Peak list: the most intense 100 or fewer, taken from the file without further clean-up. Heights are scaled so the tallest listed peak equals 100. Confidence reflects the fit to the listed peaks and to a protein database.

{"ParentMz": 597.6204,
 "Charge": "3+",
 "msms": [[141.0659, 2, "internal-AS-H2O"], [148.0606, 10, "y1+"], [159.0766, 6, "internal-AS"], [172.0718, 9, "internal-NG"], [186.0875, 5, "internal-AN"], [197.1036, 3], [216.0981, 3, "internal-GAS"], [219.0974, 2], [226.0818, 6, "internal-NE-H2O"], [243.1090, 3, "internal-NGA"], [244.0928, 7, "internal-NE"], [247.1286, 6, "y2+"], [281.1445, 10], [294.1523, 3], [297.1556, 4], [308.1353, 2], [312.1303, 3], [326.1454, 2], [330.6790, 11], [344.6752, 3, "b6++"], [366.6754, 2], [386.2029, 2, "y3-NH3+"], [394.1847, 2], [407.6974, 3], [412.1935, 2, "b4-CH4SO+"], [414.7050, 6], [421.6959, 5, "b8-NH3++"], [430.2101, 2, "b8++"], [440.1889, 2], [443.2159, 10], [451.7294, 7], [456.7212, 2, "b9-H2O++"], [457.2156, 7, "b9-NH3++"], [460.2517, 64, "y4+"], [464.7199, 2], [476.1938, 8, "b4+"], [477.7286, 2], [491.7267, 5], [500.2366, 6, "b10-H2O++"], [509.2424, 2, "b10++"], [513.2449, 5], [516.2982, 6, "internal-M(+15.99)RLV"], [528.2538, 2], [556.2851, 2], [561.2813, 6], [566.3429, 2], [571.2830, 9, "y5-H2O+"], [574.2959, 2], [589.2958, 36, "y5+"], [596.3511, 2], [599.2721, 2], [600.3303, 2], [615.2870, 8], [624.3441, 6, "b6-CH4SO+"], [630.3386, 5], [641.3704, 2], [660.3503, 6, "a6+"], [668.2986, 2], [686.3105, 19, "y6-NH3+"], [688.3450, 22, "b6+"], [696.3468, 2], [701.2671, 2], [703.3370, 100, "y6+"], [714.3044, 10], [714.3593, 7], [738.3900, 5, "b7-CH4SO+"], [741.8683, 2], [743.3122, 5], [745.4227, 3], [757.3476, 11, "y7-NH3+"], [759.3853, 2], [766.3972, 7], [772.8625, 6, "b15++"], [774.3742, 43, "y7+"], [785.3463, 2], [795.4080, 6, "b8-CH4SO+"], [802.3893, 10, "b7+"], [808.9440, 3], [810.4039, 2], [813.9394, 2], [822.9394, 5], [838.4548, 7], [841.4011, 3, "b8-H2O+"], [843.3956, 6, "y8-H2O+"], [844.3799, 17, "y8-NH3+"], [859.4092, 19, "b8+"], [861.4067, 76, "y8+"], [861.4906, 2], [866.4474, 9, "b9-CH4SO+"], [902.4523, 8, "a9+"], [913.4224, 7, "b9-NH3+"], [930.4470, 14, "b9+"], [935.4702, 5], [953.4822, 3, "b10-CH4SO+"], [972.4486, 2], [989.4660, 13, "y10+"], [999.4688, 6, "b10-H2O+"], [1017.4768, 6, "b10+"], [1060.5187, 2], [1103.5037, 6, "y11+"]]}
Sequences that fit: {"GDM(+15.99)RLVNGASANEGRVE": 0.99}
Elemental formula: C70H119N25O28S
Precursor mass error: +0.9 ppm
Share of listed intensity explained: 76%
Bonds covered: 11 of 16
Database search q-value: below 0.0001
Residues whose order the peaks leave open: G1-R4, L5-V6, G14-R15

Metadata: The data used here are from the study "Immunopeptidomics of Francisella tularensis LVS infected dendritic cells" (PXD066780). MHC-II (I-Ab) complexes were immunoprecipitated with Y-3P antibody, acid-eluted and cleaned by SCX and C18 solid-phase extraction. Bacterial pellets were lysed in SDC and digested with Lys-C/trypsin. Nano-LC C18 reversed phase with positive-mode HCD DDA on a Q Exactive. No protease was added before measurement. The measurements were made on Q Exactive.